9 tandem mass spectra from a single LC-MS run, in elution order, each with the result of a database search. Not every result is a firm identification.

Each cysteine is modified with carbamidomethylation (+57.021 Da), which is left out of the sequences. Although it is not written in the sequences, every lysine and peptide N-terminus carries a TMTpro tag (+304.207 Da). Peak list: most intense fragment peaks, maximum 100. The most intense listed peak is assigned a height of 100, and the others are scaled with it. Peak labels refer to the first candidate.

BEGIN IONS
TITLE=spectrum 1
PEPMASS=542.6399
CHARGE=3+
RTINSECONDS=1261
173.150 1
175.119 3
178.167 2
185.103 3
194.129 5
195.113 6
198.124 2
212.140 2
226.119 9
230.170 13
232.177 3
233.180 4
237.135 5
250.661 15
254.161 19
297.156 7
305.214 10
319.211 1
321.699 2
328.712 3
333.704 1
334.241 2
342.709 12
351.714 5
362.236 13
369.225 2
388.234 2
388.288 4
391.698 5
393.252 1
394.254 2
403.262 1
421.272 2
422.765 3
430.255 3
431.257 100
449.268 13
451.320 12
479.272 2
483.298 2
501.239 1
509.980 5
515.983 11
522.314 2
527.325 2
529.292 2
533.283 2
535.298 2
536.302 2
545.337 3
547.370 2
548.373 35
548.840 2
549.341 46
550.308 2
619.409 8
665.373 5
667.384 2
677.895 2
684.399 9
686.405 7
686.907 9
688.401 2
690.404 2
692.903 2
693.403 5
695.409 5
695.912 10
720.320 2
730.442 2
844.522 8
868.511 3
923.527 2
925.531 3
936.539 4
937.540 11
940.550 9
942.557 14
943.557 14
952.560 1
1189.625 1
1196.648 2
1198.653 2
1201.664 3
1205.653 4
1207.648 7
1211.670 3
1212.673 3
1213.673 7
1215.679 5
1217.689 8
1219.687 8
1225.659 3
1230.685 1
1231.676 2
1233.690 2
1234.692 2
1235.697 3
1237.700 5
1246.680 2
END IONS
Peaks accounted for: nothing assigned
Ranking: unknown
Measured neutral mass: 1624.898 Da

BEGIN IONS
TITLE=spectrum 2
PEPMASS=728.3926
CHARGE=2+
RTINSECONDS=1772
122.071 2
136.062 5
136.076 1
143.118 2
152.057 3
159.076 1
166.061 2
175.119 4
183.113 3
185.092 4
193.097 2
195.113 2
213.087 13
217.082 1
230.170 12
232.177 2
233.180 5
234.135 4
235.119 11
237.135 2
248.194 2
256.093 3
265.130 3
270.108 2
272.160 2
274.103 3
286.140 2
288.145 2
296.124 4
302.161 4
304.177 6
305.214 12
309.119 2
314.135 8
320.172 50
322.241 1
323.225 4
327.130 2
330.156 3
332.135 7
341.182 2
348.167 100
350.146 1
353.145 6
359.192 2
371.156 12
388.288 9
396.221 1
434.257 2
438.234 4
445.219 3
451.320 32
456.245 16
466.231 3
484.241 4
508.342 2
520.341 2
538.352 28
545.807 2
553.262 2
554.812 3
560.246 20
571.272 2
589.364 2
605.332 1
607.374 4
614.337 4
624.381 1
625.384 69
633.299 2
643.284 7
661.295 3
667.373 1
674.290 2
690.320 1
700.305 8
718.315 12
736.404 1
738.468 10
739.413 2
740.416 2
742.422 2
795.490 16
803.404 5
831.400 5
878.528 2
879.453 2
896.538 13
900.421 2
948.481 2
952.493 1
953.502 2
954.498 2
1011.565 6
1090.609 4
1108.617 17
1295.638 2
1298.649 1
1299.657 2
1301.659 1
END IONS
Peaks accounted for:
451.320: y1
538.352: y2
625.384: y3
738.468: y4
718.315: b3
831.400: b4
520.341: y2-H2O
607.374: y3-H2O
700.305: b3-H2O
900.421: b5-H2O
690.320: a3
803.404: a4
305.214: cleaved tag
Ranking:
1. T[Phospho]MTISSK: 95%
Error: +0.4 ppm | Taxon: Mus musculus | Measured neutral mass: 1454.771 Da

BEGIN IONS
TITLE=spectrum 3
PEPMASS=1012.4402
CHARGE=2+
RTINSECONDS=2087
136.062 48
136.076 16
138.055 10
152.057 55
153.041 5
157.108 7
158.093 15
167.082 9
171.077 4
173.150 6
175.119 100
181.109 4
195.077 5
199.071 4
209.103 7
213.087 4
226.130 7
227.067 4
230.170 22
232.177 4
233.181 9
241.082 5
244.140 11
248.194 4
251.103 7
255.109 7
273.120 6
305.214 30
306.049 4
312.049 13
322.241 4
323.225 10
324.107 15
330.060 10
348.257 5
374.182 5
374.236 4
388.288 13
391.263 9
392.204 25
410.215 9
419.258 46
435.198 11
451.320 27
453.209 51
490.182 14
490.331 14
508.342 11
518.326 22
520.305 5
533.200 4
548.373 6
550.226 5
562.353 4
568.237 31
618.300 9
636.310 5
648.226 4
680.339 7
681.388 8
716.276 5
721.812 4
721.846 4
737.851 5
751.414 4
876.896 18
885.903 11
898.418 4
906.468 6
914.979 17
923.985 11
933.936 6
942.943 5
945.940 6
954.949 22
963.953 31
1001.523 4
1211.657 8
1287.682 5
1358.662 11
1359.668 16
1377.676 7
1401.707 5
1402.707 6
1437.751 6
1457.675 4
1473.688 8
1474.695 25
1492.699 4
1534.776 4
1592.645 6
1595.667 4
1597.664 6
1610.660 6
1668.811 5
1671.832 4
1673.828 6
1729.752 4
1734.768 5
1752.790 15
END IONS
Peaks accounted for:
175.119: y1
453.209: y3
568.237: y4
419.258: b1
518.326: b2
681.388: b3
157.108: y1-H2O
158.093: y1-NH3
273.120: y2-NH3
435.198: y3-H2O
550.226: y4-H2O
1358.662: b9-H3PO4
1473.688: b10-H3PO4
391.263: a1
490.331: a2
136.076: imm. Y
305.214: cleaved tag
1359.668: b9-H3PO4 iso1
Ranking:
1. NVYS[Phospho]SSRYDDYDR: 45%
2. NVYSS[Phospho]SRYDDYDR: 30%
3. NVYSSS[Phospho]RYDDYDR: 25%
The fragments leave the site open.
Taxon: Mus musculus | Measured neutral mass: 2022.866 Da

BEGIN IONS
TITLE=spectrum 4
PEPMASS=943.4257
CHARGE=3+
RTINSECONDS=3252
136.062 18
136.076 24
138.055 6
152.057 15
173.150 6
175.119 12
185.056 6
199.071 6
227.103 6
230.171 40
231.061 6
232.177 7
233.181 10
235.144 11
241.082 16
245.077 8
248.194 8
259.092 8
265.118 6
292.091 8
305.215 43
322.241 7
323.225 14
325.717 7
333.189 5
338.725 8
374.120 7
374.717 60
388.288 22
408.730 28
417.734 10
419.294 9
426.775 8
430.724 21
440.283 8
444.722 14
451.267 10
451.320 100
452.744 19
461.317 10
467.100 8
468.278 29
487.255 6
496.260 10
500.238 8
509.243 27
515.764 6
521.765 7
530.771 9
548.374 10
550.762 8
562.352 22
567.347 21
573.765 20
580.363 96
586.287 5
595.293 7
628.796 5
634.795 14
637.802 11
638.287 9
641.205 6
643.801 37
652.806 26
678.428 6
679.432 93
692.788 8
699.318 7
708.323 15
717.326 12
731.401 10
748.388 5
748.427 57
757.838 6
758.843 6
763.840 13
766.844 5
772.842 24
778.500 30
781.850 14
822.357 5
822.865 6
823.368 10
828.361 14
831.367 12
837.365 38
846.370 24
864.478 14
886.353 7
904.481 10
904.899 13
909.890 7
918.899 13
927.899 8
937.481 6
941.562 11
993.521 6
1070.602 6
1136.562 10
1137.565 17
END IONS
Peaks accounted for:
451.320: y1
580.363: y2
679.432: y3
778.500: y4
941.562: y5
1070.602: y6
461.317: b1
748.427: b4
374.717: b4++
562.352: y2-H2O
904.899: y12-H2O++
731.401: b4-NH3
904.481: b6-H3PO4
452.744: b6-H3PO4++
496.260: b7-H3PO4++
374.120: internal EDE
136.076: imm. Y
305.215: cleaved tag
Ranking:
1. RTADSS[Phospho]SS[Phospho]EDEEEYVVEK: 60%
2. RTADSS[Phospho]S[Phospho]SEDEEEYVVEK: 10%
3. RTADS[Phospho]SSS[Phospho]EDEEEYVVEK: 10%
The fragments leave the site open.
Taxon: Mus musculus | Measured neutral mass: 2827.255 Da

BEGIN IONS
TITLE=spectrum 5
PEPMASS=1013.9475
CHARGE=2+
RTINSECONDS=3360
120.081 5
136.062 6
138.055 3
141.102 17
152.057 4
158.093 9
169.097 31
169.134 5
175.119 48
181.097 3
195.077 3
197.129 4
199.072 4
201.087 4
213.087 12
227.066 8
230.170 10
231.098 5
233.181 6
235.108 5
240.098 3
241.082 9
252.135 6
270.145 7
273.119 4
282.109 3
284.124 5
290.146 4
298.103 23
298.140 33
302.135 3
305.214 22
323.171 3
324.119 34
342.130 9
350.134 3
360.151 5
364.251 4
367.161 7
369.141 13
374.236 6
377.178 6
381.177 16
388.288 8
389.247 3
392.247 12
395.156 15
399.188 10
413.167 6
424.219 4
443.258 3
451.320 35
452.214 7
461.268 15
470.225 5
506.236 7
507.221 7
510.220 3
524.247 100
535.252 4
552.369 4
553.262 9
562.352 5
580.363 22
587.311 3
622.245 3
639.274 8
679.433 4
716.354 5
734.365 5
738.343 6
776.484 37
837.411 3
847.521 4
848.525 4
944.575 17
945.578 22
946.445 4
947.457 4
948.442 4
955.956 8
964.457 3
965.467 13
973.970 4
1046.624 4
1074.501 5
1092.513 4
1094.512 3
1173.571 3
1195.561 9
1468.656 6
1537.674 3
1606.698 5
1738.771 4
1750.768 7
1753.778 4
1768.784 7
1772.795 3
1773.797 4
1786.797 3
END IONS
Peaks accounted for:
175.119: y1
290.146: y2
377.178: y3
524.247: y4
639.274: y5
738.343: y6
837.411: y7
965.467: y8
1094.512: y9
1195.561: y10
1468.656: y13
392.247: b1
158.093: y1-NH3
273.119: y2-NH3
360.151: y3-NH3
506.236: y4-H2O
507.221: y4-NH3
622.245: y5-NH3
947.457: y8-H2O
948.442: y8-NH3
1537.674: y14-H3PO4
461.268: b2-H3PO4
734.365: b5-H3PO4
964.457: b7-H3PO4
1092.513: b8-H3PO4
364.251: a1
350.134: internal DFS
120.081: imm. F
305.214: cleaved tag
Ranking:
1. SS[Phospho]GSETEQVVDFSDR: 90%
Error: -2.4 ppm | Taxon: Mus musculus | Measured neutral mass: 2025.880 Da

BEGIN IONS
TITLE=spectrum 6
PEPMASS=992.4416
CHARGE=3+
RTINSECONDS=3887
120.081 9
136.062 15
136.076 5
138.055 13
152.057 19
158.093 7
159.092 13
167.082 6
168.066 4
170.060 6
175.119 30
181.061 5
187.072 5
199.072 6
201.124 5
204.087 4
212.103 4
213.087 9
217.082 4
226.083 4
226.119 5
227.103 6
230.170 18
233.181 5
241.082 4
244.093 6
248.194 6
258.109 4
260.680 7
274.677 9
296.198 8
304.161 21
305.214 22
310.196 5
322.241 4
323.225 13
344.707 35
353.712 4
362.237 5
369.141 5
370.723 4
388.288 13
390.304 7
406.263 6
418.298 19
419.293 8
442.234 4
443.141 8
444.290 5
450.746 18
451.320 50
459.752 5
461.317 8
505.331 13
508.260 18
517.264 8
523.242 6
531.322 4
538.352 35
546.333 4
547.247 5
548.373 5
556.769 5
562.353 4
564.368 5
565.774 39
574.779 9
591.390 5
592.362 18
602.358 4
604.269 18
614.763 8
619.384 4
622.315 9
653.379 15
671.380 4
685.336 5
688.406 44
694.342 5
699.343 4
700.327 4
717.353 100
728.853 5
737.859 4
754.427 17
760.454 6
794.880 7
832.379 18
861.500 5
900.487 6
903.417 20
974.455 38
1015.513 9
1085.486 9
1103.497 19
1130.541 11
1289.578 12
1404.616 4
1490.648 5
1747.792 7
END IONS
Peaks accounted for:
175.119: y1
304.161: y2
547.247: y4
604.269: y5
717.353: y6
832.379: y7
903.417: y8
974.455: y9
1103.497: y10
1289.578: y11
1490.648: y13
1747.792: y16
461.317: b1
274.677: b2++
619.384: b3
310.196: b3++
614.763: b8++
158.093: y1-NH3
699.343: y6-H2O
700.327: y6-NH3
1085.486: y10-H2O
531.322: b2-NH3
602.358: b3-NH3
688.406: b4-H3PO4
344.707: b4-H3PO4++
900.487: b6-H3PO4
450.746: b6-H3PO4++
1015.513: b7-H3PO4
508.260: b7-H3PO4++
1130.541: b8-H3PO4
565.774: b8-H3PO4++
622.315: b9-H3PO4++
694.342: b11-H3PO4++
737.859: b12-H3PO4++
794.880: b13-H3PO4++
591.390: a3
187.072: internal AD
213.087: internal PD
226.083: internal NE-H2O
244.093: internal NE
258.109: internal AAD
443.141: internal PDDD
159.092: imm. W
305.214: cleaved tag
Ranking:
1. RSAS[Phospho]PDDDLGSSNWEAADLGNEER: 99%
Error: +4.3 ppm | Taxon: Mus musculus | Measured neutral mass: 2974.303 Da

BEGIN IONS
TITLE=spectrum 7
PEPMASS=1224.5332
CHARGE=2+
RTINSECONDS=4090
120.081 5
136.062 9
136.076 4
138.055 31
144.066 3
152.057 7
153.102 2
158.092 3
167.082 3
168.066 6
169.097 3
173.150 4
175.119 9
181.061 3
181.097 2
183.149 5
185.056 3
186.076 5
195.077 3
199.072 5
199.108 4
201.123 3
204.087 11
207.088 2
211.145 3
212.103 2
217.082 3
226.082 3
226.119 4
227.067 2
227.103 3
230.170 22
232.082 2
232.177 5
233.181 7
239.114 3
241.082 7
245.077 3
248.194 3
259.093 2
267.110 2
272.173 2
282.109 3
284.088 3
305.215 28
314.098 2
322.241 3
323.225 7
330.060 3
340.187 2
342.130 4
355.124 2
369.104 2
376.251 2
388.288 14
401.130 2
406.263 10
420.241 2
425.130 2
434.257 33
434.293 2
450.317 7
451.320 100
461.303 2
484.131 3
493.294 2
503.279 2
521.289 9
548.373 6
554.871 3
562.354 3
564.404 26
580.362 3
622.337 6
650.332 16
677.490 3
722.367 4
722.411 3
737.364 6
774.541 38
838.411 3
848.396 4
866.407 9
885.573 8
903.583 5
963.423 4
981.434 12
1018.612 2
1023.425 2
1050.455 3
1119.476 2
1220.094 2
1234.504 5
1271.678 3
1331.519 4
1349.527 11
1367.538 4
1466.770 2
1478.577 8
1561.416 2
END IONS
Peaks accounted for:
451.320: y1
564.404: y2
677.490: y3
774.541: y4
903.583: y5
1018.612: y6
434.257: b1
521.289: b2
650.332: b3
737.364: b4
866.407: b5
981.434: b6
434.293: y1-NH3
885.573: y5-H2O
503.279: b2-H2O
848.396: b5-H2O
963.423: b6-H2O
1050.455: b7-H3PO4
406.263: a1
493.294: a2
622.337: a3
838.411: a5
183.149: internal PL-CO
199.072: internal SE-H2O
199.108: internal EP-CO
211.145: internal PL
217.082: internal SE
227.067: internal ED-H2O
227.103: internal EP
245.077: internal ED
340.187: internal EPL
342.130: internal DEP
305.215: cleaved tag
Ranking:
1. ESESEDS[Phospho]S[Phospho]DDEPLIK: 99%
Error: -0.3 ppm | Taxon: Mus musculus | Measured neutral mass: 2447.052 Da

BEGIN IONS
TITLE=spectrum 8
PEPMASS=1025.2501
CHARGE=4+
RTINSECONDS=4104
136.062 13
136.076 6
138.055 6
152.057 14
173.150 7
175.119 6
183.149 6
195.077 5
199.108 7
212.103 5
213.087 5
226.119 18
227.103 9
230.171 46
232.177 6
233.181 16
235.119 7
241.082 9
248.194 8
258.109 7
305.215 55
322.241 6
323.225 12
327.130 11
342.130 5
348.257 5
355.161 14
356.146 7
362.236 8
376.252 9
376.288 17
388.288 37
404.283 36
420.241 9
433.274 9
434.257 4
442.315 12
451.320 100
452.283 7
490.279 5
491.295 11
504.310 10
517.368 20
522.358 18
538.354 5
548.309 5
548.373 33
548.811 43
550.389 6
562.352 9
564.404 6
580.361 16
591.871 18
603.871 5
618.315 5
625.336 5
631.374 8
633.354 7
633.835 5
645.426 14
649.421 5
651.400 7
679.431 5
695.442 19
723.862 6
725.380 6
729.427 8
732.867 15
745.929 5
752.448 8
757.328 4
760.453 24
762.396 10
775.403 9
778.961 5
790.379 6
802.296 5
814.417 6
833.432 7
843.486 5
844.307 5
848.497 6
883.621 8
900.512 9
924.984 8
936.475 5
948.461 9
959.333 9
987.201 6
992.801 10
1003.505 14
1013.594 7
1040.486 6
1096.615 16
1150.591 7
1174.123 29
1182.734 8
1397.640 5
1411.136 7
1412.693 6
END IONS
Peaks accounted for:
451.320: y1
548.373: y2
695.442: y3
848.497: y9++
362.236: b1
433.274: b2
504.310: b3
633.354: b4
762.396: b5
833.432: b6
948.461: b7
305.215: cleaved tag
Ranking:
1. GAAEEADS[Phospho]EDS[Phospho]DAEEKPVKQEDFPK: 90%
Error: +4.0 ppm | Taxon: Mus musculus | Measured neutral mass: 4096.971 Da

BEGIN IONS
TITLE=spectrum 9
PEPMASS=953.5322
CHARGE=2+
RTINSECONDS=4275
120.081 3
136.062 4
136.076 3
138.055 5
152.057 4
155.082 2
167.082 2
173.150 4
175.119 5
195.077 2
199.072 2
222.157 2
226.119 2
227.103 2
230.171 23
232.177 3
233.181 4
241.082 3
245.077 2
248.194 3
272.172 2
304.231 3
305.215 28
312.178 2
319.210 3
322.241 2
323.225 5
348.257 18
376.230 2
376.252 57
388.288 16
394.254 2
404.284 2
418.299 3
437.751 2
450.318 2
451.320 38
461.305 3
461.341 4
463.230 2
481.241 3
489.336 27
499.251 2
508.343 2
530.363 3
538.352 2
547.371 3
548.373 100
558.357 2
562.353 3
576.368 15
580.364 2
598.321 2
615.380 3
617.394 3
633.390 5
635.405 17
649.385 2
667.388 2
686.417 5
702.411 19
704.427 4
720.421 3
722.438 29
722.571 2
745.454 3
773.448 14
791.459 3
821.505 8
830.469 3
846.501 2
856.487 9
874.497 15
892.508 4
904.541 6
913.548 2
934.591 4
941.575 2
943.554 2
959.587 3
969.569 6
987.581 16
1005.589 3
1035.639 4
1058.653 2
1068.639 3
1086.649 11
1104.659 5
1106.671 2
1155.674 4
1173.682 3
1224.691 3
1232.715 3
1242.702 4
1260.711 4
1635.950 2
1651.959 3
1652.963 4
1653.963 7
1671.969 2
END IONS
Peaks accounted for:
451.320: y1
548.373: y2
635.405: y3
722.438: y4
821.505: y5
934.591: y6
1035.639: y7
1106.671: y8
376.252: b1
489.336: b2
576.368: b3
633.390: b4
530.363: y2-H2O
617.394: y3-H2O
704.427: y4-H2O
1232.715: y10-H3PO4
558.357: b3-H2O
615.380: b4-H2O
702.411: b5-H3PO4
773.448: b6-H3PO4
874.497: b7-H3PO4
987.581: b8-H3PO4
1086.649: b9-H3PO4
1173.682: b10-H3PO4
1260.711: b11-H3PO4
348.257: a1
461.341: a2
904.541: parent-H3PO4++
305.215: cleaved tag
Ranking:
1. ALSGS[Phospho]ATLVSSPK: 75%
2. ALSGSAT[Phospho]LVSSPK: 25%
The fragments leave the site open.
Taxon: Mus musculus | Measured neutral mass: 1905.050 Da

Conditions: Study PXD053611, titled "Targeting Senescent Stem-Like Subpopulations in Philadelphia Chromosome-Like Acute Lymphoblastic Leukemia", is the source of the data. The biological source of the sample is Mus musculus. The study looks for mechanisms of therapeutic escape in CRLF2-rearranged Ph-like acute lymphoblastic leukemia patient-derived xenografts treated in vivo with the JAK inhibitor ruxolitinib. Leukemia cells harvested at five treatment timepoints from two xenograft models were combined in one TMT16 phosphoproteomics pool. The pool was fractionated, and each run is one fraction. Recorded for this sample: run type: fraction series; material: leukemia cells from xenograft; health: CRLF2-rearranged Ph-like B-cell acute lymphoblastic leukemia; treatment: ruxolitinib in vivo; extract: TiO2 phosphopeptide enrichment; mixed channels: ruxolitinib 0, 3, 7, 28, 56 days in two xenograft models; fraction: 6. Peptides were generated by digestion with trypsin. The spectra come from Q Exactive HF, and fragmentation was by HCD.